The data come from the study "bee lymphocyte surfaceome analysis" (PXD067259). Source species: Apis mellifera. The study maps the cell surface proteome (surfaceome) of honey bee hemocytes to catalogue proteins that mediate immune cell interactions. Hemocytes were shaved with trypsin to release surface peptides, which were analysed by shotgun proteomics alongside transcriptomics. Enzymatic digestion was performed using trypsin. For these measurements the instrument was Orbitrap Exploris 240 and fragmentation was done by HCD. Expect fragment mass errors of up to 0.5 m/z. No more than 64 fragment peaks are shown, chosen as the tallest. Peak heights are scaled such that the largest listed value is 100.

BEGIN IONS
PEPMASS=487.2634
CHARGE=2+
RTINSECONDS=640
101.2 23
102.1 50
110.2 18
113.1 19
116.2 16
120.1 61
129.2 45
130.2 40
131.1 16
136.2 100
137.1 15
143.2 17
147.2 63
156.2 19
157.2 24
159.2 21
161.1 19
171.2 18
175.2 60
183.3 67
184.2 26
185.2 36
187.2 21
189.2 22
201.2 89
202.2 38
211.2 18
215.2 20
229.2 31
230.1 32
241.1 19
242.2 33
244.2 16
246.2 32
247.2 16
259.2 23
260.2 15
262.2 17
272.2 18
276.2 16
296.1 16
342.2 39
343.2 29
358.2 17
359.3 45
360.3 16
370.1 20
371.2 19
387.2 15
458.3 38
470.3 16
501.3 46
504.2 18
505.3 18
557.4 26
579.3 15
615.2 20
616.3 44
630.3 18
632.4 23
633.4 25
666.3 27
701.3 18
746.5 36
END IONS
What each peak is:
- 102.1: a1
- 129.2: y1-18
- 147.2: y1
- 201.2: a2
- 211.2: b2-18
- 229.2: b2
- 246.2: y2
- 342.2: b3
- 358.2: y3-17
- 470.3: b4
- 504.2: y4
- 632.4: y5
Peptide: EVIQEEVK, 0.95
Modified residues: none | Chemical formula: C42H72N10O16 | Calculated mass: 972.5128 Da | Precursor mass error: -0.5 ppm | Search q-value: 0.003 | Neutral mass: 972.512 Da